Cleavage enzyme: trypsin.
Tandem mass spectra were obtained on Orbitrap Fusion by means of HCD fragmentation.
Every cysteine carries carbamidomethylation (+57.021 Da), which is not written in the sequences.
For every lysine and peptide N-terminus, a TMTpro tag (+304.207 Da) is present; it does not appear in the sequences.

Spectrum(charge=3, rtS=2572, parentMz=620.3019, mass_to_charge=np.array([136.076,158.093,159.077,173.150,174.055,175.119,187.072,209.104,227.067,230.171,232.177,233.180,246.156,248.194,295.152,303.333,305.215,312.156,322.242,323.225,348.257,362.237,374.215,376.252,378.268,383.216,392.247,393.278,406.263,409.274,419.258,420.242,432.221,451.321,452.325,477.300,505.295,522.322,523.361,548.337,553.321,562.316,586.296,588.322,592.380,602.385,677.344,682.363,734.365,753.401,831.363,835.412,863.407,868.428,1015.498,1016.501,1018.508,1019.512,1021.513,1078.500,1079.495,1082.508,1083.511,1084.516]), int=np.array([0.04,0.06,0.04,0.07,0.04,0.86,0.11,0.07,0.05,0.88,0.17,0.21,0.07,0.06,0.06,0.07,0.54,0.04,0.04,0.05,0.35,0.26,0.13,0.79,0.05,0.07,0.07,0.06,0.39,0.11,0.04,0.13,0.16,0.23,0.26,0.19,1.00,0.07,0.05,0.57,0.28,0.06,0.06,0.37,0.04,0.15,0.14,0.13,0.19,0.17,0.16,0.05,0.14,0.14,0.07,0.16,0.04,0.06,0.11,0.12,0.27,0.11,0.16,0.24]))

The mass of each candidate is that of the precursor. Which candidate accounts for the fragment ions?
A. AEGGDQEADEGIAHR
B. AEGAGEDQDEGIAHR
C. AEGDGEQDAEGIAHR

C

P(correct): 0.99
Fragment annotation: 158.09 y1-NH3, 175.12 y1, 295.15 y2-NH3, 305.22 intact tag, 348.26 a1, 376.25 b1, 383.22 y3, 477.30 a2, 505.30 b2, 553.32 y5, 562.32 b3, 677.34 b4, 682.36 y6, 734.37 b5, 753.40 y7, 835.41 a6, 863.41 b6, 868.43 y8